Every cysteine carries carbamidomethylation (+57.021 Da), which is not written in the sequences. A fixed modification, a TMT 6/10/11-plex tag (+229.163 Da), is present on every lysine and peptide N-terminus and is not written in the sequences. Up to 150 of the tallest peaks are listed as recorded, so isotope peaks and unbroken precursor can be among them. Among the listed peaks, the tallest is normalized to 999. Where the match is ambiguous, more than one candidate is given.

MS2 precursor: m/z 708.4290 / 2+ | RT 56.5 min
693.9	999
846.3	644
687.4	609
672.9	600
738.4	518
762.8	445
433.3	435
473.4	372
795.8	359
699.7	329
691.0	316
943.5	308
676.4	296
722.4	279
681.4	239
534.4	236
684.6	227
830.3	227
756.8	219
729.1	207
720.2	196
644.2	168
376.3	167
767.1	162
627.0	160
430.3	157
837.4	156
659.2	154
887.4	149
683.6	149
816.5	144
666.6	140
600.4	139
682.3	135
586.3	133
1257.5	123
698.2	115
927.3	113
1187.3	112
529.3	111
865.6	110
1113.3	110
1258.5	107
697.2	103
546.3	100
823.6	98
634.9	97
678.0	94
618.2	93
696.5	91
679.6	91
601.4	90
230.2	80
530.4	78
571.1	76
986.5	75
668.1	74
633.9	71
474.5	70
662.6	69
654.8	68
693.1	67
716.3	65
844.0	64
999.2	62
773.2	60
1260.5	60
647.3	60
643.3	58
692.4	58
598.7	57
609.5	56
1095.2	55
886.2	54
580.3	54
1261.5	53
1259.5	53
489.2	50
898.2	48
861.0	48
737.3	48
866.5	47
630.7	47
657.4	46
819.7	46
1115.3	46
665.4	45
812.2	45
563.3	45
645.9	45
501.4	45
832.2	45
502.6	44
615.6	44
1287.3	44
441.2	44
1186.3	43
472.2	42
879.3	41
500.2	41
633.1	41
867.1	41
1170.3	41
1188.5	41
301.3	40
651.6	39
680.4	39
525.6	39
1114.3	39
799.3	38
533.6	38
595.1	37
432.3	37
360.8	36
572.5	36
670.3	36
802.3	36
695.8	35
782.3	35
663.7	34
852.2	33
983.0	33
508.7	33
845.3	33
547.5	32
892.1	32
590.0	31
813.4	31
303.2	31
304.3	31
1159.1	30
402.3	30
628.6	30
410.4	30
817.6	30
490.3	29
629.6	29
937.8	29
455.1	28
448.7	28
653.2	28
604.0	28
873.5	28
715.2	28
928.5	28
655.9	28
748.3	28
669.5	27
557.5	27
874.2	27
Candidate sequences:
- AEVATELPK | good
Modifications: only the fixed ones; Molecular formula: C58[13C]8H112N12[15N]2O19; Share of listed intensity explained: 15%; Bonds covered: 7 of 8; Taxon: Homo sapiens; Neutral mass: 1414.843 Da; Stretches of unproven order: T5-E6
Peak annotations: 301.3 b1+, 376.3 y1+, 402.3 a2+, 430.3 b2+, 473.4 y2+, 474.5 y2+ M+1, 501.4 a3+, 529.3 b3+, 586.3 y3+, 600.4 b4+, 699.7 prec-H2O++, 816.5 y5+, 817.6 y5+ M+1, 830.3 b6+, 887.4 y6+, 943.5 b7+

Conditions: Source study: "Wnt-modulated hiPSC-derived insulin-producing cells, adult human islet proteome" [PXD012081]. Origin (species): Homo sapiens. Sample details: run type: fraction series; material: hiPSC-derived pancreatic endocrine cells and adult pancreatic islets (mixed in TMT pool); extract: basic pH reversed-phase peptide fraction. Cleavage enzyme: trypsin. The mass spectrometer used was Orbitrap Fusion, with CID as the fragmentation method. Fragment tolerance: 0.5 m/z.